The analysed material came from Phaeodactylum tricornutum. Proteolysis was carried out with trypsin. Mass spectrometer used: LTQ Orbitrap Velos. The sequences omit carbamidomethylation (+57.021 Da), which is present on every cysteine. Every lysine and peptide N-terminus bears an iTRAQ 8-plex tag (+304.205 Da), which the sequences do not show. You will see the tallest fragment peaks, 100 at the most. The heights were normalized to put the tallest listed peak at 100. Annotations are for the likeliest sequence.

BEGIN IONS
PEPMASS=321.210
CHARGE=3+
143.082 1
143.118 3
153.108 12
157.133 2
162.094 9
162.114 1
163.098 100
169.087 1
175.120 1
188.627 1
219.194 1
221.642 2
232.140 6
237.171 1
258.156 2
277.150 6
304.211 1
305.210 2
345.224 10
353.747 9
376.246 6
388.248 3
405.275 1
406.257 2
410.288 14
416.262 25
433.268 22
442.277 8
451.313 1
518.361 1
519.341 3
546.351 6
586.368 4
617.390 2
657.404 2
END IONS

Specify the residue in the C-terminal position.
Arginine, i.e. R.

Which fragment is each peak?
175.120  y1
232.140  y2
345.224  y3
416.262  y4
586.368  y6
376.246  b1
433.268  b2
546.351  b3
617.390  b4
405.275  a2
518.361  a3
305.210  whole tag

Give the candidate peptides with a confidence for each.
AGIALGR
How sure: high
Lower-ranked matches: nothing close

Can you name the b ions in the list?
b1, b2, b3 and b4.